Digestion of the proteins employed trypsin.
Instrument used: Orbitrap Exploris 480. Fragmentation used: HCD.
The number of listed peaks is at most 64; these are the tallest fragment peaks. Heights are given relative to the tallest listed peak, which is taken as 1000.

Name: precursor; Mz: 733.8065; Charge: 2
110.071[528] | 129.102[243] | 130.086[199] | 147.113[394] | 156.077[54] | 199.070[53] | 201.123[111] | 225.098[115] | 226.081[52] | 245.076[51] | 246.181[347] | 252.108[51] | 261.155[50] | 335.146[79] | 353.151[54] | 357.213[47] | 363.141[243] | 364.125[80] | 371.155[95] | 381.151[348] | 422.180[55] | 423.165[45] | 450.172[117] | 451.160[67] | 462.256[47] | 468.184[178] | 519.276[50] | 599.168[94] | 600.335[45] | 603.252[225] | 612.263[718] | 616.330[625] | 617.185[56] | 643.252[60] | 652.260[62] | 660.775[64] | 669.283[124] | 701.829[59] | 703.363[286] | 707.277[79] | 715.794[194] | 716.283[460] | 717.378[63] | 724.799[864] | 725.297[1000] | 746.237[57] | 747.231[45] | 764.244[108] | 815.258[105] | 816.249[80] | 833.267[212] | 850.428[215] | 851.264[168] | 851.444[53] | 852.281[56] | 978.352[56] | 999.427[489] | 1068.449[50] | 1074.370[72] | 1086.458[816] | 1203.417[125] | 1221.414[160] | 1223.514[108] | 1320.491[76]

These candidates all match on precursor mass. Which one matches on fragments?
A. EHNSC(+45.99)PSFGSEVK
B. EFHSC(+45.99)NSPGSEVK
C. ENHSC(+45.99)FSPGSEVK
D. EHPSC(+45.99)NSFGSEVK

C, that is, ENHSC(+45.99)FSPGSEVK. Matched ions (b and y): 13 for A, 10 for B, 17 for C and 7 for D.

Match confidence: confident, 99%
Ions assigned: immonium H at 110.071 | y1-H2O at 129.102 | y1-NH3 at 130.086 | y1 at 147.113 | internal HS at 225.098 | b2-H2O at 226.081 | y2 at 246.181 | internal NH at 252.108 | y3-H2O at 357.213 | b3-H2O at 363.141 | b3-NH3 at 364.125 | internal PGSE at 371.155 | b3 at 381.151 | b4-H2O at 450.172 | b4-NH3 at 451.160 | y4 at 462.256 | b4 at 468.184 | y5 at 519.276 | b5-H2O at 599.168 | y11-H2O++ at 603.252 | y11++ at 612.263 | y6 at 616.330 | b5 at 617.185 | y12-NH3++ at 660.775 | y12++ at 669.283 | y7 at 703.363 | precursor-H2O++ at 724.799 | precursor-NH3++ at 725.297 | b6-H2O at 746.237 | b6 at 764.244 | b7-H2O at 833.267 | y8 at 850.428 | y9 at 999.427 | y10-H2O at 1068.449 | b10-H2O at 1074.370 | y10 at 1086.458 | b11-H2O at 1203.417 | y11 at 1223.514 | b12 at 1320.491